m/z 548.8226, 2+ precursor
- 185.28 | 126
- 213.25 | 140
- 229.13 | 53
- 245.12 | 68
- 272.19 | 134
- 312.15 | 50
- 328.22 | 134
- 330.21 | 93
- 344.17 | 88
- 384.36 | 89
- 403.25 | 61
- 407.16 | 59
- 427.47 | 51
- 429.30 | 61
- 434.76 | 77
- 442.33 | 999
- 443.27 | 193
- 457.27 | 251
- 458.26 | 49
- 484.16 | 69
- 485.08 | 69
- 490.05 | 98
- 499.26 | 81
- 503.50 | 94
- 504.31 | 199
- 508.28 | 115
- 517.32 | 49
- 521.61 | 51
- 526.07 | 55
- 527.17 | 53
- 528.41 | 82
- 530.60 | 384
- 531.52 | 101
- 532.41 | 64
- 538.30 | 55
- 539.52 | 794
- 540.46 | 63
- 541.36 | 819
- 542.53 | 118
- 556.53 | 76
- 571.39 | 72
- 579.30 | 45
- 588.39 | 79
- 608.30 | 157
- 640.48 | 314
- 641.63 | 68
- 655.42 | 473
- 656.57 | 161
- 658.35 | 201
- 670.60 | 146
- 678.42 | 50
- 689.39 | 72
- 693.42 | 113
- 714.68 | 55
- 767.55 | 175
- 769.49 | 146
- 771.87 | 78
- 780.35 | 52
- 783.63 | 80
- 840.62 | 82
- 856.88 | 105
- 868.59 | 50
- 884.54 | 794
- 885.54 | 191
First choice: VLDEVVPAVR (0.99)
Mods: none
Molecular formula: C49H85N13O15
Mass error: +1.7 ppm
Matched intensity: 60%
Backbone bonds with an ion: 6 of 9
Source protein: Tryptophan synthase alpha chain (trpA, Q1CZH2)
Position in protein: 82-91
Measured neutral mass: 1095.631 Da
Order not fixed by the main ion series: P7-R10
Marked peaks:
- 185.28 | 126 [a2]
- 213.25 | 140 [b2]
- 229.13 | 53 [unknown]
- 245.12 | 68 [unknown]
- 272.19 | 134 [unknown]
- 312.15 | 50 [unknown]
- 328.22 | 134 [b3]
- 330.21 | 93 [unknown]
- 344.17 | 88 [unknown]
- 384.36 | 89 [unknown]
- 403.25 | 61 [unknown]
- 407.16 | 59 [unknown]
- 427.47 | 51 [unknown]
- 429.30 | 61 [a4]
- 434.76 | 77 [unknown]
- 442.33 | 999 [y4]
- 443.27 | 193 [y4 isotope]
- 457.27 | 251 [b4]
- 458.26 | 49 [b4 isotope]
- 484.16 | 69 [unknown]
- 485.08 | 69 [unknown]
- 490.05 | 98 [unknown]
- 499.26 | 81 [y9++]
- 503.50 | 94 [unknown]
- 504.31 | 199 [unknown]
- 508.28 | 115 [unknown]
- 517.32 | 49 [unknown]
- 521.61 | 51 [unknown]
- 526.07 | 55 [unknown]
- 527.17 | 53 [unknown]
- 528.41 | 82 [unknown]
- 530.60 | 384 [unknown]
- 531.52 | 101 [unknown]
- 532.41 | 64 [unknown]
- 538.30 | 55 [b5-H2O]
- 539.52 | 794 [parent-H2O++]
- 540.46 | 63 [unknown]
- 541.36 | 819 [y5]
- 542.53 | 118 [y5 isotope]
- 556.53 | 76 [unknown]
- 571.39 | 72 [unknown]
- 579.30 | 45 [unknown]
- 588.39 | 79 [unknown]
- 608.30 | 157 [unknown]
- 640.48 | 314 [y6]
- 641.63 | 68 [y6 isotope]
- 655.42 | 473 [b6]
- 656.57 | 161 [b6 isotope]
- 658.35 | 201 [unknown]
- 670.60 | 146 [unknown]
- 678.42 | 50 [unknown]
- 689.39 | 72 [unknown]
- 693.42 | 113 [unknown]
- 714.68 | 55 [unknown]
- 767.55 | 175 [unknown]
- 769.49 | 146 [y7]
- 771.87 | 78 [unknown]
- 780.35 | 52 [unknown]
- 783.63 | 80 [unknown]
- 840.62 | 82 [unknown]
- 856.88 | 105 [unknown]
- 868.59 | 50 [unknown]
- 884.54 | 794 [y8]
- 885.54 | 191 [y8 isotope]

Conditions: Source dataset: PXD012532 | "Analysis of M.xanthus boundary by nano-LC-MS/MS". Source species: Myxococcus xanthus DK 1622. Conditions of this sample: strain: DK1622; material: colony cells from interaction zone; medium: CTT agar (1.5%); pairing: wild type with wild type (non-boundary); genotype: wild type. Proteins were digested with trypsin. Tandem mass spectra were obtained on LTQ Orbitrap Velos by means of CID fragmentation. Fragment tolerance: 0.5 m/z.